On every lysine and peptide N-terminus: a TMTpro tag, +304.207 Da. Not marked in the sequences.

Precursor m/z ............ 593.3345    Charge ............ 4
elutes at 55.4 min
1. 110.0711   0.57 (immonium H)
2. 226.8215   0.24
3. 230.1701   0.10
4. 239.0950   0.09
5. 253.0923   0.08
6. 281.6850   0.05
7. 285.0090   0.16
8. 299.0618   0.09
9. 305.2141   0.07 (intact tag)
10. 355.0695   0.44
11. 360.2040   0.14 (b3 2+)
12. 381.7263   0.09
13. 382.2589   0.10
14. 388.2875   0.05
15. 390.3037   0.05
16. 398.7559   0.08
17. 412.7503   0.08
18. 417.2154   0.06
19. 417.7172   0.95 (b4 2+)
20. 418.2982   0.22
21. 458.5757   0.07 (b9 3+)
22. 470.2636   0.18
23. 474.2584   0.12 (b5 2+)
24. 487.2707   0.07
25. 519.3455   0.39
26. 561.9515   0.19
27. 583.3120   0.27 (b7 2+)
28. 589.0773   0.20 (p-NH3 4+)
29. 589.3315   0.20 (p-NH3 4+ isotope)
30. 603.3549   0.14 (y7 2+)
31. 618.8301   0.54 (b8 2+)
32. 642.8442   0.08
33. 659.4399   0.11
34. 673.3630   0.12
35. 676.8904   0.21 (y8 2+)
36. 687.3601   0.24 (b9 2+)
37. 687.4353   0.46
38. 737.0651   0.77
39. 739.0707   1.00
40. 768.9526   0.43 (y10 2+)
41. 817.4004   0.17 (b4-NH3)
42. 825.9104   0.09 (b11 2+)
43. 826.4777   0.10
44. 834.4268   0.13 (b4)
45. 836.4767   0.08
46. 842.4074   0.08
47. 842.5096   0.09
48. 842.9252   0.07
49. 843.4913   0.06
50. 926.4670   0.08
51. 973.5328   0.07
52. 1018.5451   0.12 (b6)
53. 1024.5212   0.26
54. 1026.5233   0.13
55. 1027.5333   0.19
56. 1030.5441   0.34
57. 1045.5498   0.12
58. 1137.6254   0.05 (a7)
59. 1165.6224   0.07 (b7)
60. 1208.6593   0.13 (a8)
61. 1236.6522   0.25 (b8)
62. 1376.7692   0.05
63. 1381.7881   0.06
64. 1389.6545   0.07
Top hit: REEDLAFAHYNLKR
P(correct): 99%
Runners-up: none found
PTMs: only the fixed ones | Chemical formula: C94[13C]14H170N26[15N]4O29 | Precursor mass error: -0.5 ppm | Bonds covered: 8 of 13 | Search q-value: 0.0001 | Protein: Acyl-coenzyme A dehydrogenase (Bd2174, Q6ML47) | Observed mass: 2369.309 Da | Order not fixed by the main ion series: R1-E3, Y10-N11, L12-R14

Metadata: Taxon: Bdellovibrio bacteriovorus HD100. Sample conditions: strain: HD100 and K-12 MG1655; material: cell pellet; genotype: wild type; medium: Ca/HEPES buffer. Cleavage enzyme: trypsin. Run on Orbitrap Fusion Lumos.